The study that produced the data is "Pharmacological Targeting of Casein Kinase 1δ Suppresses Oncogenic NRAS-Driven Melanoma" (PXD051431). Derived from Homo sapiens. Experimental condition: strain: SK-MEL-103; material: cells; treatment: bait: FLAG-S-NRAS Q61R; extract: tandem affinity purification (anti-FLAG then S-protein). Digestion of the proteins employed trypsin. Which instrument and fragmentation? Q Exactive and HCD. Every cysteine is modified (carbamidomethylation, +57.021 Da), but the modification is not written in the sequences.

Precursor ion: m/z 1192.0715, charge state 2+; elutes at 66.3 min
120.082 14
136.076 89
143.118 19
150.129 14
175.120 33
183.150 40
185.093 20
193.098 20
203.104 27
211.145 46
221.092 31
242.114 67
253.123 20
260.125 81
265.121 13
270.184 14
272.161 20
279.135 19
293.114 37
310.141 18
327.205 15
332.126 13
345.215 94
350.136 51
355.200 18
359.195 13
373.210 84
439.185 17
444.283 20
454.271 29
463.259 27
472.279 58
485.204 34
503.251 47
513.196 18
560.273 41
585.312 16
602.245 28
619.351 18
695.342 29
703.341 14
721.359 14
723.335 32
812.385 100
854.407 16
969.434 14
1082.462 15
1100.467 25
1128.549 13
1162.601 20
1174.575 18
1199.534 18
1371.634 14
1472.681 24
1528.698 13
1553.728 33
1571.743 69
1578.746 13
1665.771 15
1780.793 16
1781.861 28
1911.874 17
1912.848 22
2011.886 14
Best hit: TTGIVMDSGDGVTHTVPIYEGYA
Confidence: 0.99
Also possible: n/a
Modified residues: none; Precursor error: +9.9 ppm; Share of listed intensity explained: 75%; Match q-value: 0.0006; Cleavage: one end was not made by the enzyme; Order not shown by the fragments: G9-H14, P17-I18, Y22-A23
Fragment annotation: immonium Y (136.08), int(PI-28) (183.15), b2-18 (185.09), int(GY-28) (193.10), b2 (203.10), int(PI) (211.15), int(GY) (221.09), b3-18 (242.11), y2 (253.12), b3 (260.13), int(YE-28) (265.12), int(GIV) (270.18), int(TGI) (272.16), int(YE) (293.11), y3 (310.14), int(YEG-18) (332.13), a4 (345.22), int(YEG) (350.14), b4-18 (355.20), b4 (373.21), y4 (439.19), a5 (444.28), b5-18 (454.27), b5 (472.28), int(PIYE) (503.25), int(PIYEG) (560.27), b6-18 (585.31), y5 (602.25), int(PIYEGY) (723.34), y7 (812.39), b14 (1371.63), b15 (1472.68), b16-18 (1553.73), b16 (1571.74), y15 (1578.75), y16 (1665.77), y17 (1780.79), b18 (1781.86), y18 (1911.87)